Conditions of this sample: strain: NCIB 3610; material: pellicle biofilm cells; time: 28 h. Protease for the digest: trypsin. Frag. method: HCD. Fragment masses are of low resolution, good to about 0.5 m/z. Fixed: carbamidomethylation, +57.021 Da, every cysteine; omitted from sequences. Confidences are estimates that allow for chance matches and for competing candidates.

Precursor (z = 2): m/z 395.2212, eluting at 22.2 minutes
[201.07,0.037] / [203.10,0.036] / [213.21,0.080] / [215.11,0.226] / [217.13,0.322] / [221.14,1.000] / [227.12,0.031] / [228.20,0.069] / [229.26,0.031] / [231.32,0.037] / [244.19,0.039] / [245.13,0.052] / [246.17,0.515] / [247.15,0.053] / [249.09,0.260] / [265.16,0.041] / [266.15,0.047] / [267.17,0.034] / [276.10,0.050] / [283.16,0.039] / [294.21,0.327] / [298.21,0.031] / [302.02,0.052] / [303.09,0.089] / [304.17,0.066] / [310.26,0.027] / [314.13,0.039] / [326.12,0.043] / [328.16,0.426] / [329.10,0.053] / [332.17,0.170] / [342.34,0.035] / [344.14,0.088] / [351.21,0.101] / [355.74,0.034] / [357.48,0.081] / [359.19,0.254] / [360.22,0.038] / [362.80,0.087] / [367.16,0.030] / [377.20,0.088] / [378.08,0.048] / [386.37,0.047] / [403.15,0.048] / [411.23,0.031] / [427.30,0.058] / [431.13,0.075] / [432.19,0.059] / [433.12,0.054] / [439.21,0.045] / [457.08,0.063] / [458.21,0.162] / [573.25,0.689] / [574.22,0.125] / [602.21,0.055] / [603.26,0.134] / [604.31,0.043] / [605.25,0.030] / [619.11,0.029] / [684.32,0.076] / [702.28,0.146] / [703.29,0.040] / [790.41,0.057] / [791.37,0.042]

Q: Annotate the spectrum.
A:
246.17 y2 +VK
359.19 y3 +I
458.21 y4 +V
573.25 y5 +D
702.28 y6 +E
217.13 b2 +SE
332.17 b3 +D
431.13 b4 +V
684.32 y6-H2O
314.13 b3-H2O
360.22 y3 isotope
574.22 y5 isotope
703.29 y6 isotope

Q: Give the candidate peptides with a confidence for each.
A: SEDVIVK [confident, 99%]

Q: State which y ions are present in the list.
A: y2, y3, y4, y5 and y6.

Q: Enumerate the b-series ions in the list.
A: b2, b3 and b4.

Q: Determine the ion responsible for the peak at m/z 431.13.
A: m/z 431.13, ion b4, the first 4 residues (SEDV), charge 1+.

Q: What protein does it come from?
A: Serine protease Do-like HtrB (htrB, Q9R9I1), residues 400 to 406.